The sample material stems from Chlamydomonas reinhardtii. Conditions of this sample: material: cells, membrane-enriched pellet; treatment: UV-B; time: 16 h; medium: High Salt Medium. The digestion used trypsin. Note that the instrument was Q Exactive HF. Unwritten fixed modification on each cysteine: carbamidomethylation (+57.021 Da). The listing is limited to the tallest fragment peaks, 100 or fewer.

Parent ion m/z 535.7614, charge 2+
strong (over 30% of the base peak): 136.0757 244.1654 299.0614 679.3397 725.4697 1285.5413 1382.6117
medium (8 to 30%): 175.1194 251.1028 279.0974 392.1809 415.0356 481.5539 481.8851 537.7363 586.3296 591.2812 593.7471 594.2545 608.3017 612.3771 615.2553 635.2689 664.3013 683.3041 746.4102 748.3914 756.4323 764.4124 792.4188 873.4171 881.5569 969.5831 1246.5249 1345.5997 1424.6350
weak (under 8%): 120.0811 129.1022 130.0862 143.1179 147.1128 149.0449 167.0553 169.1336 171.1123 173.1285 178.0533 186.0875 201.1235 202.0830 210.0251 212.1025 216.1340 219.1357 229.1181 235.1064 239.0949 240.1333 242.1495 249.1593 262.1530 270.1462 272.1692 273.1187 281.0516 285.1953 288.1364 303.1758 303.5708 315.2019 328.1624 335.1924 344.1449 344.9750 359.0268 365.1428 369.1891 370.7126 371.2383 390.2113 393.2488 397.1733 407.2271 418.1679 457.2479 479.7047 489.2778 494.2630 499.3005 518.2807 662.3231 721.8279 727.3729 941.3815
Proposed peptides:
1) [+27.9949]-SYLANSYPK | 0.85
Mods: formylation on the N-terminus
Formula: C49H71N11O16
Theoretical neutral mass: 1069.5080 Da
Mass error: +0.2 ppm
Share of listed intensity explained: 30%
Bond coverage: 7 of 8
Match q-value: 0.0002
Protein's organism: Chlamydomonas reinhardtii
Observed mass: 1069.508 Da
Interpreted peaks: 147.11 [y1], 244.17 [y2], 407.23 [y3], 494.26 [y4], 608.30 [y5], 679.34 [y6], 792.42 [y7], 279.10 [b2], 392.18 [b3], 129.10 [y1-H2O], 130.09 [y1-NH3], 591.28 [y5-NH3], 251.10 [a2], 273.12 [ANS internal], 365.14 [NSY internal], 136.08 [immonium Y]